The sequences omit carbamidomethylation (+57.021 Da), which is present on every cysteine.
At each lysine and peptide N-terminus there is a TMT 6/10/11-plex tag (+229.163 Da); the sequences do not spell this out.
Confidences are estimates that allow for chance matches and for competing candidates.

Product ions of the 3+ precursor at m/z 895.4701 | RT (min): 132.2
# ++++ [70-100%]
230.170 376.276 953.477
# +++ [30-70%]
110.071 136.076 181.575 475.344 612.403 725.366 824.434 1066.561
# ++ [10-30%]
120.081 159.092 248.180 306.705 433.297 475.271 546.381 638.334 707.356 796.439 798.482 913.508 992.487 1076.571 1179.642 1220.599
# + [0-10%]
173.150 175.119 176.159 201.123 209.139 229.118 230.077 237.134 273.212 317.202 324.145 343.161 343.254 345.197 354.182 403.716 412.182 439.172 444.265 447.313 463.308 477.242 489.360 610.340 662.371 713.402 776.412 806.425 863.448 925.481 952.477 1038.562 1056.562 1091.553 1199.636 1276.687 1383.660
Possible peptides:
1. SGTYSVELINDSLYDWHVK (99%)
Modifications: only the fixed ones
Elemental formula: C117[13C]8H188N26[15N]2O37
Calculated mass: 2683.3899 Da
Precursor mass error: -0.5 ppm
Bond coverage: 15 of 18
Protein: Expressed sequence AA414768 (AA414768, A0ABJ3HP67)
Observed mass: 2683.388 Da
Labelled peaks: y1 at 376.276 | y2 at 475.344 | y3 at 612.403 | y3²⁺ at 306.705 | y4 at 798.482 | y5 at 913.508 | y6 at 1076.571 | y8 at 1276.687 | b1 at 317.202 | b3 at 475.271 | b4 at 638.334 | b5 at 725.366 | b6 at 824.434 | b7 at 953.477 | b8 at 1066.561 | b9 at 1179.642 | b5-H2O at 707.356 | b6-H2O at 806.425 | a4 at 610.340 | a6 at 796.439 | a7 at 925.481 | a8 at 1038.562 | int SL at 201.123 | int HV-CO at 209.139 | int VE at 229.118 | int ND at 230.077 | int HV at 237.134 | int WH at 324.145 | int IND at 343.161 | int DWH at 439.172 | imm. H at 110.071 | imm. Y at 136.076 | imm. W at 159.092 | tag ion at 230.170

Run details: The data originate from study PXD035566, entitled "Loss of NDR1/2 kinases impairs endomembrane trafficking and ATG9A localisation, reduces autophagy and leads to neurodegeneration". The sample is from Mus musculus. Recorded for this sample: strain: C57BL/6J background; material: hippocampus; time: postnatal day 20; extract: total proteome (phospho-enrichment flow-through), high-pH reversed-phase fraction; tmt mix: 5 control and 5 Ndr1/2 double knockout hippocampi; fraction: high-pH fraction 4. Protease used: trypsin. Instrument: Orbitrap Eclipse (fragmentation by HCD).